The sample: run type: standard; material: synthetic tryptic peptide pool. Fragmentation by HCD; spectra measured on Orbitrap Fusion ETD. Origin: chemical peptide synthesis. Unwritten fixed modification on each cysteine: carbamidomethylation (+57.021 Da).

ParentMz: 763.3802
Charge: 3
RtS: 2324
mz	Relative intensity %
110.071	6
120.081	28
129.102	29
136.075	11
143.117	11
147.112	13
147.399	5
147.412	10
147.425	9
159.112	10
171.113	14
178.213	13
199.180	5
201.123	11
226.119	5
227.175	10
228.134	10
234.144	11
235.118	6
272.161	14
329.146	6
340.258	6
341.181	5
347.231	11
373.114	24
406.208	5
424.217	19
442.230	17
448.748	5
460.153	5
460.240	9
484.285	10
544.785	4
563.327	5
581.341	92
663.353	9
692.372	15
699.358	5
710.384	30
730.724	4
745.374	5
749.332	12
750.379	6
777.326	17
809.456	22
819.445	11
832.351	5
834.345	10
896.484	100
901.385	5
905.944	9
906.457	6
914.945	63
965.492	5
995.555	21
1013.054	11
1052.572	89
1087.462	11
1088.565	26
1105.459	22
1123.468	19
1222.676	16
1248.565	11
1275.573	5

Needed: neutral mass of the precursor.
2287.119 Da, which is the difference m/z − 1.00728 multiplied by 3.

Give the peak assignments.
mz,ion
147.112,y1
234.144,y2
347.231,y3
484.285,y4
581.341,y5
710.384,y6
809.456,y7
896.484,y8
448.748,y8++
995.555,y9
1052.572,y10
1222.676,y12
914.945,y17++
171.113,b2
272.161,b3
460.240,b5
832.351,b8
1123.468,b11
129.102,y1-H2O
563.327,y5-H2O
692.372,y6-H2O
905.944,y17-H2O++
341.181,b4-H2O
442.230,b5-H2O
901.385,b9-H2O
1105.459,b11-H2O
1275.573,b13-H2O
143.117,a2
201.123,LS internal
228.134,GIG internal
235.118,PH internal
373.114,PCD internal
460.153,PCDS internal
110.071,Imm-H
120.081,Imm-F
906.457,y17-H2O++ isotope

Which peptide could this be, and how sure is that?
LGTSTPCDSFGIGVSVEPHLSK - very high, 99%

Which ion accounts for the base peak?
mz=896.484; ion=y8; description=the last 8 residues (SVEPHLSK), charge 1+

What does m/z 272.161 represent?
The peak at m/z 272.161 belongs to b3, i.e. the first 3 residues (LGT), charge 1+.